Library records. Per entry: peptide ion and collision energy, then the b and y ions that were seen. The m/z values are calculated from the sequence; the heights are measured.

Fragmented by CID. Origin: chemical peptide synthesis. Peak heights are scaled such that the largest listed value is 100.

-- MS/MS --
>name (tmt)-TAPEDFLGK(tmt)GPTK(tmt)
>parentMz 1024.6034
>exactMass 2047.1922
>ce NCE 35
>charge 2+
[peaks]
331.218=8 = b1
376.276=7 = y1
402.255=19 = b2
477.323=2 = y2
499.308=1 = b3
523.342=5 = y6++
574.376=12 = y3
579.884=2 = y7++
628.350=10 = b4
631.398=36 = y4
653.418=40 = y8++
709.408=5 = b9++
710.932=8 = y9++
737.919=3 = b10++
743.377=92 = b5
823.980=46 = y11++
836.969=5 = b12++
859.498=29 = y12++
890.446=13 = b6
988.656=7 = y5
1003.530=20 = b7
1045.677=34 = y6
1060.551=6 = b8
1158.761=10 = y7
1305.829=100 = y8
1417.809=27 = b9
1420.856=15 = y9
1474.831=10 = b10
1549.899=2 = y10
1646.952=42 = y11
1672.931=4 = b12
1717.989=11 = y12

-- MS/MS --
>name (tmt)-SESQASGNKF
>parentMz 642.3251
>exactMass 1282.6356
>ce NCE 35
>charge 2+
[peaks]
294.181=15 = y2
317.202=5 = b1
408.224=5 = y3
446.245=21 = b2
465.246=10 = y4
533.277=18 = b3
552.278=36 = y5
559.786=38 = b9++
623.315=10 = y6
661.335=49 = b4
732.373=95 = b5
819.405=79 = b6
838.405=8 = y8
876.426=44 = b7
990.469=100 = b8
1118.564=3 = b9

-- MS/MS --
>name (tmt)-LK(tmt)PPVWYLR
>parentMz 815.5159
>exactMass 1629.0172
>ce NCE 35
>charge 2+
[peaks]
288.203=1 = y2
343.254=12 = b1
417.237=2 = y6++
451.266=3 = y3
497.347=12 = b5++
590.386=27 = b6++
637.346=8 = y4
644.392=29 = y8++
671.918=40 = b7++
700.512=97 = b2
728.460=40 = b8++
736.414=21 = y5
797.565=26 = b3
833.467=4 = y6
930.520=100 = y7
993.686=9 = b5
1179.765=9 = b6
1287.777=23 = y8
1342.829=8 = b7
1455.913=23 = b8

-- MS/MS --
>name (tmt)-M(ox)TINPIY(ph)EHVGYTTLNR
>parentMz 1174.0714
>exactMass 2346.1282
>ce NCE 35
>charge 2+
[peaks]
377.206=16 = b1
402.246=8 = y3
462.251=2 = y8++
478.253=8 = b2
503.294=14 = y4
530.780=3 = y9++
591.337=36 = b3
595.302=1 = y10++
604.341=20 = y5
705.380=49 = b4
712.828=3 = b9++
716.816=8 = y11++
762.362=8 = b10++
767.405=19 = y6
773.359=8 = y12++
802.433=5 = b5
821.885=5 = y13++
824.426=100 = y7
872.404=6 = b12++
878.906=3 = y14++
915.517=34 = b6
923.495=35 = y8
935.448=5 = y15++
973.452=9 = b14++
985.972=15 = y16++
1029.994=8 = b15++
1060.553=64 = y9
1087.016=16 = b16++
1158.547=17 = b7
1189.596=24 = y10
1287.589=29 = b8
1424.648=19 = b9
1432.626=22 = y11
1523.717=29 = b10
1545.710=19 = y12
1580.738=6 = b11
1642.762=72 = y13
1743.802=9 = b12
1756.805=38 = y14
1844.849=3 = b13
1869.890=4 = y15
1970.937=7 = y16